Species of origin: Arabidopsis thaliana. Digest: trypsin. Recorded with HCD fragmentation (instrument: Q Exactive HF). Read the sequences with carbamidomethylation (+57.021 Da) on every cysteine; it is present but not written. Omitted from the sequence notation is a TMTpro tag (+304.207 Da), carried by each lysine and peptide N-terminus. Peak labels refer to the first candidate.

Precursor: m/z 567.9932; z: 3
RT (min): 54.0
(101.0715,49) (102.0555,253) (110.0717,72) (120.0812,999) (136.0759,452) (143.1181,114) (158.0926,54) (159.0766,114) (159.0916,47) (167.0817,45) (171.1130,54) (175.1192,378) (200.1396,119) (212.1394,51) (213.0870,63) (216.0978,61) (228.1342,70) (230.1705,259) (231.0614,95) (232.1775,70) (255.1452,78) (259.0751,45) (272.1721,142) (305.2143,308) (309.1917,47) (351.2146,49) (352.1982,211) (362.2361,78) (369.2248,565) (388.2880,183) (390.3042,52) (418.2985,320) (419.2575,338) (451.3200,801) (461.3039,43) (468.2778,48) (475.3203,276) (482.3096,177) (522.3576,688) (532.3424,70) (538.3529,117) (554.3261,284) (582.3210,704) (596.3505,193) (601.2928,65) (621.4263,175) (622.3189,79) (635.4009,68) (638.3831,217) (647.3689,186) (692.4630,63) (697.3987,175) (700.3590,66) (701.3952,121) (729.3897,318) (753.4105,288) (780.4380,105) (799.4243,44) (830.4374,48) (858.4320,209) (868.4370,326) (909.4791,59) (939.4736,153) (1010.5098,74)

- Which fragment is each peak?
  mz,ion
136.08,imm Y
305.21,intact tag
390.30,a1
418.30,b1
451.32,y1
475.32,b2
522.36,y2
621.43,y3
638.38,b3
692.46,y4
753.41,b4
868.44,b5
939.47,b6
1010.51,b7

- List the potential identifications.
  IGYDN[Deamidated]AAAVAK, high

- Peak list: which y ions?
  y1, y2, y3 and y4.